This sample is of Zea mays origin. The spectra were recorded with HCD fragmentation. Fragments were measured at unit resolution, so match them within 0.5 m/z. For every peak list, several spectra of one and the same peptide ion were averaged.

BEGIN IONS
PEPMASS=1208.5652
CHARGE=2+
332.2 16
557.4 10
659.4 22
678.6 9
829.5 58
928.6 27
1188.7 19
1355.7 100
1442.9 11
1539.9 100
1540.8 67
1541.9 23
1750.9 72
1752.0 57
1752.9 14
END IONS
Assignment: ALM[Oxidation]SSC[Carbamidomethyl]PNPSPASATVGLDGGSPAR
Confidence: highly likely
Intensity explained: 89%
Assignments: {"332.2": "b3", "659.4": "y7", "678.6": "y15++", "829.5": "y9", "928.6": "y10", "1355.7": "y15", "1442.9": "y16", "1539.9": "y17", "1540.8": "y17 isotope", "1750.9": "y19", "1752.0": "y19 isotope"}